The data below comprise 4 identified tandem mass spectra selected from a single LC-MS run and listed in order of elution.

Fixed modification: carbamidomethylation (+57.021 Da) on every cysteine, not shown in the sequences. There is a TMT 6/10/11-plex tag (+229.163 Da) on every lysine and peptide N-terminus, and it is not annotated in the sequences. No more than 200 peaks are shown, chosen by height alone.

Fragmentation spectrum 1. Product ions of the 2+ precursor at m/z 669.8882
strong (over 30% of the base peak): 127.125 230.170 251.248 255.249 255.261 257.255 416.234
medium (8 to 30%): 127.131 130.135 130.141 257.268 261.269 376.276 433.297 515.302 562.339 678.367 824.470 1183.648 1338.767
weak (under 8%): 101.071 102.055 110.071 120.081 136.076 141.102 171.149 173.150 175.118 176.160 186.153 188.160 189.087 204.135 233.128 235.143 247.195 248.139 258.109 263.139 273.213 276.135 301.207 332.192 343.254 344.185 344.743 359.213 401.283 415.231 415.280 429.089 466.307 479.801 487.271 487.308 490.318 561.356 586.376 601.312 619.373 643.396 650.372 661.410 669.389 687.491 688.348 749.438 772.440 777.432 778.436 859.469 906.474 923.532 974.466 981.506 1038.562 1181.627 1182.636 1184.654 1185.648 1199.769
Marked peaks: 102.055: immonium E, 127.125: tag reporter, 127.131: tag reporter, 130.135: tag reporter, 130.141: tag reporter, 136.076: immonium Y, 230.170: tag ion, 273.213: a1, 301.207: b1, 376.276: y1, 416.234: b2, 433.297: y2, 487.308: a3, 515.302: b3, 562.339: y3, 643.396: y4-18, 650.372: a4, 661.410: y4, 678.367: b4, 749.438: a5, 777.432: b5, 778.436: b5 M+1, 824.470: y5, 906.474: b6, 923.532: y6, 1038.562: y7, 1338.767: p
Candidates, best first: {"ADVYVEGK": 0.99}
Modified residues: only the fixed ones; Share of listed intensity explained: 45%

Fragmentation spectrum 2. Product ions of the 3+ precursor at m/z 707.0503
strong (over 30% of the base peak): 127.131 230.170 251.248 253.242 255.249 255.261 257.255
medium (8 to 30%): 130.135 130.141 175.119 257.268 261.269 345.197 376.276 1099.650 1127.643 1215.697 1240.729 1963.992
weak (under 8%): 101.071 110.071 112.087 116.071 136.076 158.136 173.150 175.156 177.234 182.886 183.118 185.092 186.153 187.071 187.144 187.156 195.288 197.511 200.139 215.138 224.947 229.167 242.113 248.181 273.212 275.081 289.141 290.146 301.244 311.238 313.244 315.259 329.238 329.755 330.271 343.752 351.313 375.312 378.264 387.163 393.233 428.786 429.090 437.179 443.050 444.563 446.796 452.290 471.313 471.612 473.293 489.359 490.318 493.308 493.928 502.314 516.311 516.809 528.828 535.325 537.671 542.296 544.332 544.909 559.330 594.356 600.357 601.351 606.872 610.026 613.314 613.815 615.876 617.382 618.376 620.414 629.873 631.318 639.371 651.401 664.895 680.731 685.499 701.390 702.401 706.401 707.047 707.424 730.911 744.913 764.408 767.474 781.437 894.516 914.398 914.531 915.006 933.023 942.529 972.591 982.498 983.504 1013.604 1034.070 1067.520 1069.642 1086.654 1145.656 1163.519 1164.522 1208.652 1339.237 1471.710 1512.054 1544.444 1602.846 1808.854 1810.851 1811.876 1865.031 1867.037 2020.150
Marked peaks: 101.071: immonium Q, 112.087: immonium R-17, 127.131: tag reporter, 130.135: tag reporter, 130.141: tag reporter, 175.119: y1, 230.170: tag ion, 315.259: a1, 387.163: y3-17, 471.313: b2, 535.325: b5-17^2, 600.357: b3, 613.314: y5-18, 631.318: y5, 664.895: b7^2, 707.047: p^3, 744.913: b8^2, 1069.642: b5-17, 1086.654: b5, 1215.697: b6, 1602.846: b9
Candidates, best first: {"LQEKEELCNLNDR": 0.90}
Modified residues: only the fixed ones; Share of listed intensity explained: 22%

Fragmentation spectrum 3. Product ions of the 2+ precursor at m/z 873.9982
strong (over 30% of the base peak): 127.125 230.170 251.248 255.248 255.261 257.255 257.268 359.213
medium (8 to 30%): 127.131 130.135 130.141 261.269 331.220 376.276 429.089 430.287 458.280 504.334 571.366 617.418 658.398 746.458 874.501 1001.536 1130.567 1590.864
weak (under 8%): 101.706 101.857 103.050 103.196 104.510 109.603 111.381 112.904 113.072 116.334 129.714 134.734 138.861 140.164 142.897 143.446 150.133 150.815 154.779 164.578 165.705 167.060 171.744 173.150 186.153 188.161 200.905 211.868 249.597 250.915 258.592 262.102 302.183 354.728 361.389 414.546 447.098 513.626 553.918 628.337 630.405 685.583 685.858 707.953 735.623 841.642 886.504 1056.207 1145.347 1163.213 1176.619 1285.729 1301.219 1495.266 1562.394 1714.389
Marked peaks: 127.125: tag reporter, 127.131: tag reporter, 130.135: tag reporter, 130.141: tag reporter, 230.170: tag ion, 331.220: a1, 359.213: b1, 376.276: y1, 430.287: a2, 458.280: b2, 504.334: y2, 571.366: b3, 617.418: y3, 630.405: a4, 658.398: b4, 746.458: y4, 886.504: b6, 1001.536: b7, 1130.567: b8, 1176.619: y8
Candidates, best first: {"EVLSLDDEIQK": 0.99}
Modified residues: only the fixed ones; Share of listed intensity explained: 43%; From protein: glutamine--fructose-6-phosphate transaminase (isomerizing) (A0A3Q2FRW6)

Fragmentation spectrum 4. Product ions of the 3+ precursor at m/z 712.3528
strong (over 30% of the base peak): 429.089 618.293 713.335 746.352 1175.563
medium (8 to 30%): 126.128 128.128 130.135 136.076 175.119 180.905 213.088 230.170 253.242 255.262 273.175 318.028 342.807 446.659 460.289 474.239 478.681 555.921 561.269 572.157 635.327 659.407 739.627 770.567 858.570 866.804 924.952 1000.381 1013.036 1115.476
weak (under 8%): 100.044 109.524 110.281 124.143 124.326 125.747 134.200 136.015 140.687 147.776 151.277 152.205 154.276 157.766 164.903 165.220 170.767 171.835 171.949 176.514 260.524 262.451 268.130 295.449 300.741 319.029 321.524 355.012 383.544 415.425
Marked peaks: 126.128: tag reporter, 128.128: tag reporter, 130.135: tag reporter, 175.119: y1, 230.170: tag ion, 460.289: y4, 474.239: b2, 561.269: b3, 618.293: b4, 746.352: b5, 1175.563: y10
Candidates, best first: {"DESGQLTPTSWEDALTR": 0.90}
Modified residues: only the fixed ones; Share of listed intensity explained: 34%

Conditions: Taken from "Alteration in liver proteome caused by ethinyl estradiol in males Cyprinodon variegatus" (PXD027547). Sample organism: Cyprinodon variegatus. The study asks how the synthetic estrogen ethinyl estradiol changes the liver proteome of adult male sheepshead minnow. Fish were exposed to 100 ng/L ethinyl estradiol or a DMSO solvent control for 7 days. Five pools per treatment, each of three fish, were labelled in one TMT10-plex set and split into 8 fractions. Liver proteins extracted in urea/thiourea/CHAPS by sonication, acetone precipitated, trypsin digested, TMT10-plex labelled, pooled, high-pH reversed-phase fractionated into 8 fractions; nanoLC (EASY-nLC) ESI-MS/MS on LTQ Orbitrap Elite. Sample details: run type: fraction series; material: liver; sex: male; TMT mix: 5 ethinyl estradiol 100 ng/L pools and 5 solvent control (DMSO) pools; time: 7 days exposure. For digestion, trypsin was used. Measurements were performed with LTQ Orbitrap Elite as the instrument.